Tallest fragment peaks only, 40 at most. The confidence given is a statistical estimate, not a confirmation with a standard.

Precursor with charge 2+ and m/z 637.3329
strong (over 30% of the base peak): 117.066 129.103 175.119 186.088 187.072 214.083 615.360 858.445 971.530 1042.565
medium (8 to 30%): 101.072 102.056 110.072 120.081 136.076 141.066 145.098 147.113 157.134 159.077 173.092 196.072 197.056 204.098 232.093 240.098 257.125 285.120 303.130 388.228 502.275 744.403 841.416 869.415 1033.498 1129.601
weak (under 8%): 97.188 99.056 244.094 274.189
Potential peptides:
- (cam)-SSAINELNNVR: 85%
- anything else: 15%
Calculated mass: 1272.6422 Da; Matched intensity: 66%; Bonds covered: 10 of 10; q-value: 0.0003; From protein: Myosin heavy chain isoform B (Mhc, A0A1B1NJ74); Neutral mass: 1272.651 Da
Identified fragments: {"Imm-E": 102.056, "a1": 117.066, "int SA-H2O": 141.066, "int SA": 159.077, "y1": 175.119, "a2": 204.098, "b2-H2O": 214.083, "b2": 232.093, "int NE": 244.094, "y2": 274.189, "b3-H2O": 285.120, "b3": 303.130, "y3": 388.228, "y4": 502.275, "y5": 615.360, "y6": 744.403, "y7-NH3": 841.416, "y7": 858.445, "y8": 971.530, "y9": 1042.565, "y10": 1129.601}

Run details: Digestion was done with trypsin. Acquired on Q Exactive HF.